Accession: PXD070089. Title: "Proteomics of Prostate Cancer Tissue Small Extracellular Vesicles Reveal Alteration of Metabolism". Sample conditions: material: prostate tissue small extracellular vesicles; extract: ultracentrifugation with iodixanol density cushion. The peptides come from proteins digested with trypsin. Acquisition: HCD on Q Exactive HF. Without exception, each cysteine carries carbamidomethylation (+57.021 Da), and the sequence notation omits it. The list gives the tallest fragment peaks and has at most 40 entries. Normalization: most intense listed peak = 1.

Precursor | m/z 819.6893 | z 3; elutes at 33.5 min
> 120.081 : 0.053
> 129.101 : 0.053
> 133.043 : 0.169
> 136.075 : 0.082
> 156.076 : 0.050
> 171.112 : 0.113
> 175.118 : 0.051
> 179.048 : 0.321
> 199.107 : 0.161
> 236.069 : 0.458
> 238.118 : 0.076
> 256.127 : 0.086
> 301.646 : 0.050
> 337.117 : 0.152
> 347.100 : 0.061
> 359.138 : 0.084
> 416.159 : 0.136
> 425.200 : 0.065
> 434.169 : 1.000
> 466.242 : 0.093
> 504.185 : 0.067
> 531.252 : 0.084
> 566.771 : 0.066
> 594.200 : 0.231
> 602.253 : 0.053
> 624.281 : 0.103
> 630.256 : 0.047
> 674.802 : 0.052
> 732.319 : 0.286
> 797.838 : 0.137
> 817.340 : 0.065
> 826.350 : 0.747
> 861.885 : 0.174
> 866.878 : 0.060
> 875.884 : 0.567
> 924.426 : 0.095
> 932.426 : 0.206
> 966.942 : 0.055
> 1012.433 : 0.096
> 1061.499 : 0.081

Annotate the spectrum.
133.043: imm(C(cam))
171.112: internal-PT-28
179.048: y1
199.107: internal-PT
236.069: y2
238.118: internal-PTG-18
256.127: internal-PTG
337.117: y3
359.138: internal-CPT
416.159: y4-18
434.169: y4
466.242: b4
531.252: b10^2+
566.771: b11^2+
594.200: y5
624.281: b12^2+
674.802: b13^2+
732.319: b14^2+
797.838: b15^2+
817.340: b16-18^2+
826.350: b16^2+
866.878: b17-18^2+
875.884: b17^2+
924.426: b9
932.426: b18^2+
1012.433: b19^2+
1061.499: b10

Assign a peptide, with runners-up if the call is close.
{"RPPDAGGCLHADTDMGVLCPTGC": "99%"}

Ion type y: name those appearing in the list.
y1, y2, y3, y4 and y5.

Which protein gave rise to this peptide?
Fibrinogen beta chain (Fgb, Q8K0E8), residues 78 to 100.

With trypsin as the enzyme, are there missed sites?
No missed sites.